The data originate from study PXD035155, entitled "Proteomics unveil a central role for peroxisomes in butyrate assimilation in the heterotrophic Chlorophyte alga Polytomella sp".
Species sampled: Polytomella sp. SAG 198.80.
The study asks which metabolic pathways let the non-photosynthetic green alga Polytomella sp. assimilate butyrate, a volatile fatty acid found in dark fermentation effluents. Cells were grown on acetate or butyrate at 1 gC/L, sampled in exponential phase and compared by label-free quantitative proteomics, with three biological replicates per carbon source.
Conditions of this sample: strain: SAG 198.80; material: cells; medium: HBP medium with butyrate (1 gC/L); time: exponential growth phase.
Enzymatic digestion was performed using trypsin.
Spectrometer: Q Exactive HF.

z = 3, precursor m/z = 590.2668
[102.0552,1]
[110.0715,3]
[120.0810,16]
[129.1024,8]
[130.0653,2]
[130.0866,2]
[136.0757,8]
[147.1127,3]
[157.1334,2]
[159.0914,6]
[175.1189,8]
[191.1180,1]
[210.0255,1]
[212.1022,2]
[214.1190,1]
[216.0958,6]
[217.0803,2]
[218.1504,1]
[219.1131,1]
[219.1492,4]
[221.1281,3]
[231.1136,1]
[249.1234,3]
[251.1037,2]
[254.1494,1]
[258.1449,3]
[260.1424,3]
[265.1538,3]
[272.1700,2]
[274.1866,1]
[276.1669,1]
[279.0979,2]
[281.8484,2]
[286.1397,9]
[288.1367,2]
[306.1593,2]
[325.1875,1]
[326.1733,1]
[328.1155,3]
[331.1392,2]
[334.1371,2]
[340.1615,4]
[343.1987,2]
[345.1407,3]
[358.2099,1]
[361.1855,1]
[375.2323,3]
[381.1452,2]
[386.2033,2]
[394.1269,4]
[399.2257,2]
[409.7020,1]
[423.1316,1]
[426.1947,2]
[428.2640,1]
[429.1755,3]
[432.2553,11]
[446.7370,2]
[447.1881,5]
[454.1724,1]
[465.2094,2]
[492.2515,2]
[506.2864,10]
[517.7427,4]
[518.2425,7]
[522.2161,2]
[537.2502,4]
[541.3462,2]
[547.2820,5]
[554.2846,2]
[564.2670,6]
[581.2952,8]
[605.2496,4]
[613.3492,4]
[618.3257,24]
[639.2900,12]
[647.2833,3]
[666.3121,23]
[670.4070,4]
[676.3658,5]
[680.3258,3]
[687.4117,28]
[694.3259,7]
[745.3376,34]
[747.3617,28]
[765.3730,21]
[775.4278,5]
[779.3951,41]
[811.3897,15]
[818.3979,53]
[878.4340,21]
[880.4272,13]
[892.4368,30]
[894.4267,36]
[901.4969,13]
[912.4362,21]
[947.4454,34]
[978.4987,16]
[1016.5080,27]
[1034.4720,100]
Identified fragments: 102.0552 is imm(E), 120.0810 is imm(F), 159.0914 is imm(W), 175.1189 is y1+, 216.0958 is b2+, 328.1155 is b3-NH3+, 331.1392 is GWS internal, 334.1371 is EFG internal, 345.1407 is b3+, 409.7020 is y7++, 432.2553 is y3+, 517.7427 is y9++, 547.2820 is y4+, 618.3257 is y5+, 639.2900 is y11++, 747.3617 is y6+, 818.3979 is y7+, 947.4454 is y8+, 1034.4720 is y9+
Interpretation: TNEFGWSEAEADKER
Confidence: 0.99
Next best: none
Formula: C75H109N21O29; Calculated mass: 1767.7700 Da; Precursor mass error: +4.8 ppm; Matched intensity: 37%; Neutral mass: 1767.779 Da